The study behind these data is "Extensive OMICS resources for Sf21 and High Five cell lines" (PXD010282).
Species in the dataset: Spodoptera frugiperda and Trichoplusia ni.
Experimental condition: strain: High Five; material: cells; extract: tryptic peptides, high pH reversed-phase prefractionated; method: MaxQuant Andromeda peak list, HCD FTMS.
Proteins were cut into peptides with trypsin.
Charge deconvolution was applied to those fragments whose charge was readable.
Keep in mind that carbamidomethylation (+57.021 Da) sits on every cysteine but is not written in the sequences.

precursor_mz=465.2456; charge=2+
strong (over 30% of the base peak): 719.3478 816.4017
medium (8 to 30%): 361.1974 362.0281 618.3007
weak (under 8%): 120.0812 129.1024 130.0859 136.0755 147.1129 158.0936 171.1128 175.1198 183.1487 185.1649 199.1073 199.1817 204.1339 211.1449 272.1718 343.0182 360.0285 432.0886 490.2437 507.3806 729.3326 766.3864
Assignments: y1 175.1198 | y2 361.1974 | y3 490.2437 | y4 618.3007 | y5 719.3478 | y6 816.4017 | b2 211.1449 | y1-NH3 158.0936 | a2 183.1487 | PT-CO internal 171.1128 | PT internal 199.1073
Sequence: IPTQEWR (very high, 99%)
Elemental formula: C42H64N12O12 | Theoretical neutral mass: 928.4767 Da | Explained intensity: 81% | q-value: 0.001 | Residues whose order the peaks leave open: none